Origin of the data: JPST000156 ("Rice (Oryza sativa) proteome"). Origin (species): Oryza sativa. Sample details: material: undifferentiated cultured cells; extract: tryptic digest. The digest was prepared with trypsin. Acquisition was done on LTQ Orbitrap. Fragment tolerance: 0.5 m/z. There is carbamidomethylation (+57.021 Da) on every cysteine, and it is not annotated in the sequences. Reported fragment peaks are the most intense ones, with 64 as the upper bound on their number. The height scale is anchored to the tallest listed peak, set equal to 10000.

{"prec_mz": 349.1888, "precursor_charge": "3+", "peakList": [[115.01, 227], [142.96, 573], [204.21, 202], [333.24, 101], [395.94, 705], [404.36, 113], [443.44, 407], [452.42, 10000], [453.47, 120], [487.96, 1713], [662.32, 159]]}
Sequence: AAIKEEAEGK [almost certain, 99%]
Modified residues: none
Monoisotopic mass: 1044.5451 Da
Bond coverage: 7 of 9
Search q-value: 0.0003
Interpreted peaks: y2 +GK at 204.21; y3 +E at 333.24; y4 +A at 404.36; y6 +EE at 662.32; y7^2+ +K at 395.94; y8^2+ +I at 452.42; y9^2+ +A at 487.96; b2 +AA at 142.96; y8-H2O^2+ at 443.44; a2 at 115.01